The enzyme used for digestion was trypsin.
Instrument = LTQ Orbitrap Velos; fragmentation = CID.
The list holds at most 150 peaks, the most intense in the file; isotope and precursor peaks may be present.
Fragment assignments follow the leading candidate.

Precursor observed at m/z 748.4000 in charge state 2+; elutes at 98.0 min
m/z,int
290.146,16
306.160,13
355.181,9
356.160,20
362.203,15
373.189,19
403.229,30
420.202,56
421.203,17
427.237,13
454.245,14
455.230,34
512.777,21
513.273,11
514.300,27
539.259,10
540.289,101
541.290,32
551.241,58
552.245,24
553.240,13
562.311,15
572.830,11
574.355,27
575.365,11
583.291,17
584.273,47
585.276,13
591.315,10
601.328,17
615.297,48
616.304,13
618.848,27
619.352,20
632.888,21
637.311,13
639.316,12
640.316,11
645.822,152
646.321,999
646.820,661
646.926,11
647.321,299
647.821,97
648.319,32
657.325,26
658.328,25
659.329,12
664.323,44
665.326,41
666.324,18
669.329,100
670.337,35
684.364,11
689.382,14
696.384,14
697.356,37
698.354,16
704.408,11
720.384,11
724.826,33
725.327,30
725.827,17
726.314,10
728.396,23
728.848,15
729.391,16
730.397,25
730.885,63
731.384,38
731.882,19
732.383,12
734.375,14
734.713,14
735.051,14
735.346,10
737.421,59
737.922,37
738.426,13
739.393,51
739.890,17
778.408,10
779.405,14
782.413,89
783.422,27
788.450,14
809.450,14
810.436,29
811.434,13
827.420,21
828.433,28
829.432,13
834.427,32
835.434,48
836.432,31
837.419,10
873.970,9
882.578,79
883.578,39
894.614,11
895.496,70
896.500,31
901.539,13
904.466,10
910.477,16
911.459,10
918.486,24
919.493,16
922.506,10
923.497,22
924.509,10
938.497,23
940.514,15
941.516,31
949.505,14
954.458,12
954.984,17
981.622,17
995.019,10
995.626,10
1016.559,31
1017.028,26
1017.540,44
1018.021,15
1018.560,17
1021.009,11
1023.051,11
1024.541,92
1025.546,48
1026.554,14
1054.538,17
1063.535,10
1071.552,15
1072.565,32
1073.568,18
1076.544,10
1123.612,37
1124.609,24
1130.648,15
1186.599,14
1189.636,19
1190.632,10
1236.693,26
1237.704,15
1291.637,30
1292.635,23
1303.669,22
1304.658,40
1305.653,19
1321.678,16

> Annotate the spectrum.
540.289  y(4)
669.329  y(5)
1024.541  y(8)
782.413  y(6)
895.496  y(7)
739.393  parent-H2O++
1025.546  y(8) isotope
584.273  b(5)-NH3
1304.658  b(11)-NH3
1123.612  y(9)
697.356  b(6)-NH3
670.337  y(5) isotope
455.230  b(4)-NH3
541.290  y(4) isotope
896.500  y(7) isotope
403.229  y(3)
810.436  b(7)-NH3
783.422  y(6) isotope
618.848  y(10)++
1236.693  y(10)
1124.609  y(9) isotope
938.497  b(8)-H2O
1303.669  b(11)-H2O
512.777  y(8)++
619.352  y(10)++ isotope
356.160  b(3)-NH3
373.189  b(3)
1305.653  b(11)-NH3 isotope
1189.636  b(10)-NH3
739.890  parent-H2O++ isotope
583.291  b(5)-H2O
1321.678  b(11)
290.146  y(2)
698.354  b(6)-NH3 isotope
1237.704  y(10) isotope
562.311  y(9)++
809.450  b(7)-H2O
454.245  b(4)-H2O
1026.554  y(8) 2nd isotope
585.276  b(5)-NH3 isotope
811.434  b(7)-NH3 isotope
513.273  y(8)++ isotope
684.364  y(11)++
1076.544  b(9)-NH3
1190.632  b(10)-NH3 isotope
355.181  b(3)-H2O

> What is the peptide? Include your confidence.
QMLVELLEHLDR 99%

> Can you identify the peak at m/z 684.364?
The signal at m/z 684.364 is annotated y(11)++: the last 11 residues (MLVELLEHLDR), charge 2+.

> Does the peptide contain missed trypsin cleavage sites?
None.

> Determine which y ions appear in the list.
y2, y3, y4, y5, y6, y7, y8, y9, y10 and y11.

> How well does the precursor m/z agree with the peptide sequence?
The mass error is -0.7 ppm, as the calculated m/z is 748.4005.